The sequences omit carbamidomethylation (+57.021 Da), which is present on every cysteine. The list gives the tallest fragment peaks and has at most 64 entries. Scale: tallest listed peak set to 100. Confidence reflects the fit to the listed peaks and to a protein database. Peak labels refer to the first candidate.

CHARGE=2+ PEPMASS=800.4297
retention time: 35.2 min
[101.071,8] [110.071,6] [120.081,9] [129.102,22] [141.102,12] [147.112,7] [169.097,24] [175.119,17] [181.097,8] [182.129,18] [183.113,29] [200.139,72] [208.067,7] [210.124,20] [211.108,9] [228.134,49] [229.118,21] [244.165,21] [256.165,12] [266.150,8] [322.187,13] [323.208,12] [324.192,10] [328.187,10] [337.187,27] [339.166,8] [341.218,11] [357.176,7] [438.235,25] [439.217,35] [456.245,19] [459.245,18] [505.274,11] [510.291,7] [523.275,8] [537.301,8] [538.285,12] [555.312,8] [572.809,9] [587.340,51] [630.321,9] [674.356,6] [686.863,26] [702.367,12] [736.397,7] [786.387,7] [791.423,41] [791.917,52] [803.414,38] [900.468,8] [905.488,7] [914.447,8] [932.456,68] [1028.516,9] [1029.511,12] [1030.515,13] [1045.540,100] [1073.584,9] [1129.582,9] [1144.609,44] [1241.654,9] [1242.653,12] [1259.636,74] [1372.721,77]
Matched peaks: a1 = 101.07 | imm. H = 110.07 | imm. F = 120.08 | y1 = 175.12 | a2 = 200.14 | b2-H2O = 210.12 | b2-NH3 = 211.11 | b2 = 228.13 | int(ID) = 229.12 | y2 = 322.19 | b3-H2O = 323.21 | b3-NH3 = 324.19 | int(VID) = 328.19 | b3 = 341.22 | b4-H2O = 438.24 | b4-NH3 = 439.22 | b4 = 456.25 | y3 = 459.25 | y8^2 = 523.28 | b5-H2O = 537.30 | b5-NH3 = 538.29 | b5 = 555.31 | y9^2 = 572.81 | y4 = 587.34 | y10^2 = 630.32 | y11^2 = 686.86 | y5 = 702.37 | y12^2 = 736.40 | y6-NH3 = 786.39 | p-H2O^2 = 791.42 | p-NH3^2 = 791.92 | y6 = 803.41 | y7-H2O = 914.45 | y7 = 932.46 | y8-NH3 = 1028.52 | y8 = 1045.54 | y9 = 1144.61 | y10 = 1259.64 | y11 = 1372.72
Possible identities:
#1 QVIDVLETDKHFR (99%)
PTMs: none
Formula: C71H114N20O22
Precursor error: +2.0 ppm
Share of listed intensity explained: 77%
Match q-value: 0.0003

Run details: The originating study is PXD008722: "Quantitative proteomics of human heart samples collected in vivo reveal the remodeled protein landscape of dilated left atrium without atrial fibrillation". Biological source: Homo sapiens. The sample: material: right atrium biopsy; clinical group: mitral valve regurgitation; fraction: 1. The proteins underwent trypsin digestion. Which instrument and fragmentation? Q Exactive and HCD.